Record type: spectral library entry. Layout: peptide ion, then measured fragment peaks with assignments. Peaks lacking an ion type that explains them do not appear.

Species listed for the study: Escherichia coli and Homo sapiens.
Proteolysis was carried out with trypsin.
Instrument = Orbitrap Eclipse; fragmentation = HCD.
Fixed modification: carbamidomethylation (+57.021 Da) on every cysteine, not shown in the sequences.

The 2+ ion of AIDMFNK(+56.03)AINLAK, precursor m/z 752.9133
104.05 | 14 = Imm-M
120.08 | 51 = Imm-F
129.10 | 39 = y1-H2O
147.11 | 21 = y1
157.13 | 81 = a2
185.13 | 40 = b2
201.12 | 17 = y2-NH3
218.15 | 20 = y2
299.17 | 19 = int. AIN
300.16 | 100 = b3
331.23 | 14 = y3
445.28 | 41 = y4
558.36 | 23 = y5
629.40 | 45 = y6
813.52 | 26 = y7
876.43 | 11 = b7
927.56 | 51 = y8
1074.63 | 47 = y9
1205.67 | 17 = y10
1320.70 | 35 = y11
Assignment confidence: 90%

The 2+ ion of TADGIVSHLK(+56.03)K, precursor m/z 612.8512
86.10 | 42 = Imm-L/I
110.07 | 21 = Imm-H
129.10 | 71 = y1-H2O
130.09 | 23 = y1-NH3
145.10 | 90 = a2
147.11 | 45 = y1
173.09 | 83 = b2
288.12 | 24 = b3
331.23 | 36 = y2
345.14 | 24 = b4
430.23 | 31 = a5
444.32 | 24 = y3
458.22 | 15 = b5
469.30 | 22 = y8++
526.81 | 43 = y9++
562.33 | 18 = y10++
581.38 | 29 = y4
603.85 | 15 = p-H2O++
668.41 | 78 = y5
767.48 | 100 = y6
880.57 | 21 = y7
937.58 | 44 = y8
1052.61 | 89 = y9
Assignment confidence: 90%

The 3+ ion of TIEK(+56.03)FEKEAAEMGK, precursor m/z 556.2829
120.08 | 7 = Imm-F
129.10 | 16 = y1-H2O
130.09 | 5 = y1-NH3
147.11 | 8 = y1
186.12 | 4 = y2-H2O
187.11 | 4 = y2-NH3
187.14 | 100 = a2
197.13 | 2 = b2-H2O
204.13 | 16 = y2
215.14 | 13 = b2
240.13 | 4 = int. EK-H2O
258.14 | 4 = int. EK
277.12 | 3 = int. FE
296.16 | 12 = int. EK(+56.03)-H2O
314.17 | 8 = int. EK(+56.03)
335.17 | 12 = y3
443.23 | 5 = int. EK(+56.03)F-H2O
461.24 | 4 = int. EK(+56.03)F
464.22 | 4 = y4
535.25 | 6 = y5
570.27 | 3 = y10++
570.77 | 4 = y10++ isotope
606.29 | 6 = y6
662.33 | 6 = y11++
717.85 | 9 = y12-H2O++
726.86 | 12 = y12++
735.33 | 7 = y7
863.43 | 4 = y8
992.47 | 4 = y9
993.47 | 4 = y9 isotope
1139.54 | 6 = y10
Assignment confidence: 90%

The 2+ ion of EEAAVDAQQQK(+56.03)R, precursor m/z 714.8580
101.07 | 9 = Imm-Q
158.09 | 8 = y1-NH3
175.12 | 77 = y1
231.10 | 5 = a2
241.08 | 5 = b2-H2O
242.15 | 14 = int. AAV
259.09 | 9 = b2
312.12 | 22 = b3-H2O
313.19 | 5 = int. QK(+56.03)
330.13 | 12 = b3
342.21 | 28 = y2-NH3
357.18 | 100 = int. AAVD
359.24 | 13 = y2
383.16 | 14 = b4-H2O
401.17 | 9 = b4
487.30 | 12 = y3
615.36 | 12 = y4
743.42 | 9 = y5
814.45 | 21 = y6
912.46 | 5 = y7-NH3
929.48 | 55 = y7
1028.54 | 23 = y8
1099.58 | 10 = y9
1170.62 | 8 = y10
Assignment confidence: 90%

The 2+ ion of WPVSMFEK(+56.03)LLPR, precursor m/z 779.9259
120.08 | 13 = Imm-F
159.09 | 40 = Imm-W
169.13 | 20 = int. PV-CO
175.12 | 16 = y1
197.13 | 15 = int. PV
256.14 | 14 = a2
272.17 | 32 = y2
284.14 | 15 = b2
284.16 | 10 = int. PVS
298.21 | 5 = int. K(+56.03)L
383.21 | 21 = b3
385.26 | 14 = y3
498.34 | 9 = y4
682.46 | 17 = y5
686.89 | 15 = y11++
771.41 | 21 = p-NH3++
811.50 | 22 = y6
958.57 | 44 = y7
1089.61 | 29 = y8
1176.64 | 100 = y9
1275.71 | 45 = y10
1372.76 | 35 = y11
Assignment confidence: 90%